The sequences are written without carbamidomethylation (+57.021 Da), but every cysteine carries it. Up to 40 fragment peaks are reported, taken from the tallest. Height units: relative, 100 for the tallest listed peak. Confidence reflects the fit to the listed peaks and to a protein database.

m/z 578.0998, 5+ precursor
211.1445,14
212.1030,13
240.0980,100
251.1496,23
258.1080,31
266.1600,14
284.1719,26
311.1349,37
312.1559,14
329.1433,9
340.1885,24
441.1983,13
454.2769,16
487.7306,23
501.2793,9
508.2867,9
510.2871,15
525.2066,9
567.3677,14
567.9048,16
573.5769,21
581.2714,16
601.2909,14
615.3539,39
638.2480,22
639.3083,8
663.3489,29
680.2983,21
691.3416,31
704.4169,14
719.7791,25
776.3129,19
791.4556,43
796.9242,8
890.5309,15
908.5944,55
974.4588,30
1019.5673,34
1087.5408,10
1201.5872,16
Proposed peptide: EQAPVDEIHPGELNQPIEVSHLAVHK (prob. 90%)
Modifications: none; Molecular formula: C127H200N36O41; Monoisotopic mass: 2885.4672 Da; Error: -1.6 ppm; Intensity explained: 64%; Observed mass: 2885.463 Da
Ions assigned: 211.14 int PI | 240.10 b2-H2O | 251.15 int IH | 258.11 b2 | 266.16 y2-H2O | 284.17 y2 | 311.13 b3-H2O | 312.16 int PVD | 329.14 b3 | 340.19 int PIE | 441.20 int PVDE | 454.28 y4 | 501.28 y9-H2O++ | 510.29 y9++ | 567.37 y5 | 615.35 y11++ | 639.31 int PGELNQ | 663.35 int PIEVSH | 691.34 int PVDEIH | 704.42 y6 | 791.46 y7 | 890.53 y8 | 1019.57 y9

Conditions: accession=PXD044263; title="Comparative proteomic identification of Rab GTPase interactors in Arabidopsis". The sample was prepared from Arabidopsis thaliana. Protease used: trypsin. Run on Q Exactive.